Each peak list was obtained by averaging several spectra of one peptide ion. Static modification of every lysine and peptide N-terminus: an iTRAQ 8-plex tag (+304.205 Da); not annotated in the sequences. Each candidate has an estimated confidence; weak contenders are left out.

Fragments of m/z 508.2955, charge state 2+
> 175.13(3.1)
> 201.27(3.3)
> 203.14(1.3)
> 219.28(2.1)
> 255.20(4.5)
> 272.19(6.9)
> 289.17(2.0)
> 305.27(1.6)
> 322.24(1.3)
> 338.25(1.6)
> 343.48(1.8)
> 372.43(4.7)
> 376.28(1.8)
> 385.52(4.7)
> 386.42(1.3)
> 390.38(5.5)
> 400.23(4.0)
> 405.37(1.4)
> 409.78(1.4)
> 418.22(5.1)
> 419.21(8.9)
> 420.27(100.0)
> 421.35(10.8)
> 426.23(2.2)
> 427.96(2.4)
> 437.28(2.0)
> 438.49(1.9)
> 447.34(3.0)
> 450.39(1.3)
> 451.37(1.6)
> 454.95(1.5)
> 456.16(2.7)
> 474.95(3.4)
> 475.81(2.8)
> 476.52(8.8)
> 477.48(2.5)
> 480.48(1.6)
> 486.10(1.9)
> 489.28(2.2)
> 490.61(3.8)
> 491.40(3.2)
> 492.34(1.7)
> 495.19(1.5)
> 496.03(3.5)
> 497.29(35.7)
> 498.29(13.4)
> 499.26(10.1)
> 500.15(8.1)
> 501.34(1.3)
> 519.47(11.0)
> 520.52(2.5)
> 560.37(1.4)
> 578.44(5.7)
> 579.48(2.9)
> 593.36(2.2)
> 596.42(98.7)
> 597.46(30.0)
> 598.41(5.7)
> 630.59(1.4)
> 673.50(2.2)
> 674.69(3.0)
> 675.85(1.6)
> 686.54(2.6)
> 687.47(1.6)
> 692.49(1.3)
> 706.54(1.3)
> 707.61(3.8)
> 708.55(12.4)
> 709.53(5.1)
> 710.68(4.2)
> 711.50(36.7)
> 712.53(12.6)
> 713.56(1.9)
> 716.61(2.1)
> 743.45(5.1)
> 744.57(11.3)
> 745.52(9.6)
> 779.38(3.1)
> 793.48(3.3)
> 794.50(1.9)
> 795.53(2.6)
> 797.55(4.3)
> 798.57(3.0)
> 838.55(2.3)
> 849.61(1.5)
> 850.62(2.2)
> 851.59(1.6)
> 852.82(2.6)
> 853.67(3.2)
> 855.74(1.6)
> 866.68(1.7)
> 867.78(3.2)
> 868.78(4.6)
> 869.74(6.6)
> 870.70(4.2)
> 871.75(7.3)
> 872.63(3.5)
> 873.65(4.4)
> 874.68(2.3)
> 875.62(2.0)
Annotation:
mz,ion
175.13,y1
255.20,y2-NH3
272.19,y2
400.23,y4
420.27,b1
421.35,b1 iso1
497.29,y5
498.29,y5 iso1
519.47,b2
520.52,b2 iso1
596.42,y6
597.46,y6 iso1
673.50,b4
744.57,b5
ID: DVPGAPR
Assignment confidence: very strong, 99%
Modified residues: only the fixed ones; Molecular formula: C37[13C]7H74N13[15N]O13; Theoretical neutral mass: 1014.5765 Da

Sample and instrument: The sample derives from Arabidopsis thaliana. MS2 fragmentation method: CID. Fragments were measured at unit resolution, so match them within 0.5 m/z.